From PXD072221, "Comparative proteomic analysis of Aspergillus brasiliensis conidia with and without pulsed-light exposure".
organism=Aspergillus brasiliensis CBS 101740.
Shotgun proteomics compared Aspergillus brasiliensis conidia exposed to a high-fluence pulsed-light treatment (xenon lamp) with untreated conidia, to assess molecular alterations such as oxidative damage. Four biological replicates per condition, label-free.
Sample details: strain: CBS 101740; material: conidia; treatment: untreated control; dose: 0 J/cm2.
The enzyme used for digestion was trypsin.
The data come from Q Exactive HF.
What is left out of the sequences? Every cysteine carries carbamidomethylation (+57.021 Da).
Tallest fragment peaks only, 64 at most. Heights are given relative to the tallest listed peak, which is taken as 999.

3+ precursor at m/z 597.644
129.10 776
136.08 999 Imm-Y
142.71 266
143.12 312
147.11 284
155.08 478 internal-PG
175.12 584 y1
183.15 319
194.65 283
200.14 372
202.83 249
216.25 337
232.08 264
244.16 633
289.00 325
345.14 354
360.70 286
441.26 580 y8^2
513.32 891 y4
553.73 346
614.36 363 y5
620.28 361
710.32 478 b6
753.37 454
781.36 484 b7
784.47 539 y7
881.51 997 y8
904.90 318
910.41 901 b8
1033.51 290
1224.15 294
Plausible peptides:
- DRFGAYAEPGLTPLQR - fairly confident
PTMs: none
Calculated monoisotopic mass: 1789.9111 Da
Bond coverage: 7 of 15
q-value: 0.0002
Order not shown by the fragments: D1-Y6, G10-L11, P13-Q15